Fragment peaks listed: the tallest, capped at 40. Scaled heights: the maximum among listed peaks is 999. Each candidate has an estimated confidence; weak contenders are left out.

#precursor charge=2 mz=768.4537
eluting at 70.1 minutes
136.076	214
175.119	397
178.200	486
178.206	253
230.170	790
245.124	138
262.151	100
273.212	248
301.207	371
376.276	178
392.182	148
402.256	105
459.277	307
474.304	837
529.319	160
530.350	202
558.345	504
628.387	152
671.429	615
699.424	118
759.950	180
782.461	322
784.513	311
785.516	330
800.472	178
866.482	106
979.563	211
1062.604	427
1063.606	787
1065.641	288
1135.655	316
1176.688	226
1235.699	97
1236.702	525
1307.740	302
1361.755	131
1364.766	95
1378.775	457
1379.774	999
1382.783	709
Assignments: y1 +R (175.119); y2 +S (262.151); y4 +LV (474.304); y11 (1235.699); b1 +(+229.16)-A (301.207); b2 +T (402.256); b3 +G (459.277); b4 +V (558.345); b5 +L (671.429); b6 +L (784.513); b8 +YD (1062.604); y2-NH3 (245.124); a1 (273.212); a4 (530.350); int LYD (392.182); immonium Y (136.076); intact tag (230.170)
Best candidate: (+229.16)-ATGVLLYDLVSR [confident, 99%]
PTMs: a TMT 6/10/11-plex tag on the N-terminus | Formula: C67[13C]4H119N16[15N]O20 | Monoisotopic mass: 1534.8922 Da | Precursor mass error: +0.4 ppm | Intensity explained: 44% | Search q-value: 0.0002 | Protein match: Glutamine--tRNA ligase (Qars1, Q8BML9) | Protein positions: 51-62 | Neutral mass: 1534.893 Da | Residues the ladder does not order: Y7-D8, L9-V10

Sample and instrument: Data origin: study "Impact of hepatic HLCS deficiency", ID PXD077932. Organism: Mus musculus. Experimental condition: run type: fraction series; material: liver; genotype: Hlcs floxed; time: 24 h fasted; tmt mix: eGFP-injected control and iCre-injected Hlcs liver knockout; fraction: 11. Digestion of the proteins employed trypsin. Instrument and fragmentation method: Orbitrap Fusion Lumos, HCD.